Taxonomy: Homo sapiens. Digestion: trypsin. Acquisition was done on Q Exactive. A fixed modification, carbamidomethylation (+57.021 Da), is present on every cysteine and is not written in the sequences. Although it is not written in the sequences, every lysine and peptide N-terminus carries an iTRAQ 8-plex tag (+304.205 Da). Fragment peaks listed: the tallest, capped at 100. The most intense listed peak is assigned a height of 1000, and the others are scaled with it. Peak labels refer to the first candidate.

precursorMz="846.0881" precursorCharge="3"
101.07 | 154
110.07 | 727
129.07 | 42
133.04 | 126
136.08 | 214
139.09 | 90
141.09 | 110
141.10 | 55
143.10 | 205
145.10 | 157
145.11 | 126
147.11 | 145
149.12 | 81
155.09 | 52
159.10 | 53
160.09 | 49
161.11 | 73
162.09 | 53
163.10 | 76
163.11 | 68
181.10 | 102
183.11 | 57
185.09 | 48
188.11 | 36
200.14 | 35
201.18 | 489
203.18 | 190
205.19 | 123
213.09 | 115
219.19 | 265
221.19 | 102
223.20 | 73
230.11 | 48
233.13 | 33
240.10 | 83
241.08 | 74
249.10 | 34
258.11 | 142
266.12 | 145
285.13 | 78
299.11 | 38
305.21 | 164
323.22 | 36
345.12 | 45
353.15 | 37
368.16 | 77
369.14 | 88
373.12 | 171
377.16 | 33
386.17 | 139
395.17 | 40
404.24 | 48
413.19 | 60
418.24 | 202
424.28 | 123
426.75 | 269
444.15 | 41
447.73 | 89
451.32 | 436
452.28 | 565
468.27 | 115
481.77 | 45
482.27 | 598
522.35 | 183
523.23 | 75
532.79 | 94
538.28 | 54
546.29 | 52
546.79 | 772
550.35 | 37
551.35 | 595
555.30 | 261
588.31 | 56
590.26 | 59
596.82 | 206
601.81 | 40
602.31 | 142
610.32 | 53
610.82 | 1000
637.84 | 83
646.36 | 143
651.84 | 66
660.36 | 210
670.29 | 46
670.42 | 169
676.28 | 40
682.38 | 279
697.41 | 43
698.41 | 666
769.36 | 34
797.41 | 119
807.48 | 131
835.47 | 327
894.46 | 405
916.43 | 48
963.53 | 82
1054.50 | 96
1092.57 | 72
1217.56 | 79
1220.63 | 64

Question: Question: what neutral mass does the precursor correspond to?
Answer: The calculation (m/z − 1.00728) × 3 returns 2535.242 Da.

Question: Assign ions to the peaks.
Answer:
451.32 y1
522.35 y2
682.38 y3
797.41 y4
894.46 y5
447.73 y5(2+)
1054.50 y6
1217.56 y7
452.28 b1
551.35 b2
698.41 b3
835.47 b4
418.24 b4(2+)
963.53 b5
482.27 b5(2+)
1092.57 b6
546.79 b6(2+)
1220.63 b7
610.82 b7(2+)
660.36 b8(2+)
538.28 b6-NH3(2+)
601.81 b7-H2O(2+)
602.31 b7-NH3(2+)
651.84 b8-NH3(2+)
424.28 a1
670.42 a3
807.48 a4
185.09 int PD-CO
213.09 int PD
230.11 int QE-CO
240.10 int QE-H2O
258.11 int QE
266.12 int HQ
285.13 int FH
368.16 int QEQ-H2O
373.12 int CPD
377.16 int HQE-H2O
386.17 int QEQ
395.17 int HQE
413.19 int FHQ
444.15 int PDCA
101.07 immonium Q
110.07 immonium H
133.04 immonium C(cam)
136.08 immonium Y

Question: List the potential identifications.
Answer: FVFHQEQVYCPDCAK
Confidence: firm

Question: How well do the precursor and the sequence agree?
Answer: -3.0 ppm, based on a calculated m/z of 846.0906.